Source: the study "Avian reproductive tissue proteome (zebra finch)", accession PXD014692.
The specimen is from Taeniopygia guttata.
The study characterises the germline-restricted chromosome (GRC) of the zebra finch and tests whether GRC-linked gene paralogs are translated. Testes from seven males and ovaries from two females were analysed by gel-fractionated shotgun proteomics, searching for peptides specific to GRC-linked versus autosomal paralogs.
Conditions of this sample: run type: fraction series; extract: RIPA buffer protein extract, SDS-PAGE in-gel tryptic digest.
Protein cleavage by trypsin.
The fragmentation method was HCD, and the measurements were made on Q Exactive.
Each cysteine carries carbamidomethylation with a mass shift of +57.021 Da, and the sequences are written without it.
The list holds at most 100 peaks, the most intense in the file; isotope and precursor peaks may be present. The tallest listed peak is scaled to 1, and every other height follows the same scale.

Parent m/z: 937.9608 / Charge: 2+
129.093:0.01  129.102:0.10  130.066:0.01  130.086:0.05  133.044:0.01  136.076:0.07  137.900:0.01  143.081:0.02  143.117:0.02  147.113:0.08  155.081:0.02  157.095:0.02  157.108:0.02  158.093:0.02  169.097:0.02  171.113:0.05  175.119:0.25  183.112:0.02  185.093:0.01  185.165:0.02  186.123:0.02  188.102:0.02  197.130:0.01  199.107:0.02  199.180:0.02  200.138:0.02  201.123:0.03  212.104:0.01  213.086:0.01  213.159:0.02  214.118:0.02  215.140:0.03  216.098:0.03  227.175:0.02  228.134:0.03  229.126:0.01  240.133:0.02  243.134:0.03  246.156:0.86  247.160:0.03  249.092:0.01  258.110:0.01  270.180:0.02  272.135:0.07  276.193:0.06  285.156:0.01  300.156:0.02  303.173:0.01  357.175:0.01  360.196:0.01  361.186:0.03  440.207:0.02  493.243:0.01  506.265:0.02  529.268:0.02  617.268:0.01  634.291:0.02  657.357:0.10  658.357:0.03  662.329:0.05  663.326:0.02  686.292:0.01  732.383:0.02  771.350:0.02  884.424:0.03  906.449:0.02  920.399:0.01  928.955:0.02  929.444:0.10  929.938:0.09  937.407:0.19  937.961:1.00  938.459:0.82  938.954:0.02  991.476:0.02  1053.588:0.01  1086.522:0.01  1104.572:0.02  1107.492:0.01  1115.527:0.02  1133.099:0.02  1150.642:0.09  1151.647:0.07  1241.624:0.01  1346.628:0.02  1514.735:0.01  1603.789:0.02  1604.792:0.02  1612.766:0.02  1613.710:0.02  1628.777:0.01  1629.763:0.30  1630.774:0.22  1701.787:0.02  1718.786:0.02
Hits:
1) RDTFNHLTTWLEDAR (0.99)
Elemental formula: C82H123N25O26; Calculated mass: 1873.9071 Da; Error: -0.0 ppm; Intensity explained: 70%; Bonds covered: 10 of 14; From protein: RAB2A, member RAS onco family (RAB2A, A0A674HL34); Residues: 91-105; Order taken from the database: T3-N5, W10-E12
Explained peaks: 175.119 [y1], 246.156 [y2], 361.186 [y3], 991.476 [y8], 1104.572 [y9], 1241.624 [y10], 1603.789 [y13], 1718.786 [y14], 272.135 [b2], 634.291 [b5], 771.350 [b6], 884.424 [b7], 493.243 [b8++], 1086.522 [b9], 1514.735 [b12], 1629.763 [b13], 157.108 [y1-H2O], 158.093 [y1-NH3], 229.126 [y2-NH3], 1701.787 [y14-NH3], 617.268 [b5-NH3], 1612.766 [b13-NH3], 928.955 [precursor-H2O++], 929.444 [precursor-NH3++], 937.961 [precursor++], 197.130 [int LT-H2O], 215.140 [int LT], 243.134 [int LE], 247.160 [y2 isotope], 929.938 [precursor-NH3++ isotope], 938.459 [precursor++ isotope], 938.954 [precursor++ 2nd isotope], 1604.792 [y13 isotope], 1630.774 [b13 isotope]